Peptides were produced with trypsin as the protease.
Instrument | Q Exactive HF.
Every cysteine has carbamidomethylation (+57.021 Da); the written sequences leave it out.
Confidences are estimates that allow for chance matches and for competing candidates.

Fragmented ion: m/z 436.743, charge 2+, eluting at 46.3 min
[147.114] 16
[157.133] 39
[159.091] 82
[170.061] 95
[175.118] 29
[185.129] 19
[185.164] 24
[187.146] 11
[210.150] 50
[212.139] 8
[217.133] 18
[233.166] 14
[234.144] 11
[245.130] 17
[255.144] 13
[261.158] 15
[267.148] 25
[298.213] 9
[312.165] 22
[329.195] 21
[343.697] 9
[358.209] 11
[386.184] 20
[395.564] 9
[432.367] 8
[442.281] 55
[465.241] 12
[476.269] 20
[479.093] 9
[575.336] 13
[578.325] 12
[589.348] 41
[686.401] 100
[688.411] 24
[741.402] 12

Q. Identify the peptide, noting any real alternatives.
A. WPFLGPR
ID confidence: confident

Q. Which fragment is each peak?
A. 175.12 [y_1] | 329.20 [y_3] | 442.28 [y_4] | 589.35 [y_5] | 686.40 [y_6] | 255.14 [y_2-NH3] | 312.17 [y_3-NH3] | 217.13 [int(PF-CO)] | 233.17 [int(FL-CO)] | 245.13 [int(PF)] | 261.16 [int(FL)] | 159.09 [W immonium]

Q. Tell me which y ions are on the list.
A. y1, y3, y4, y5 and y6.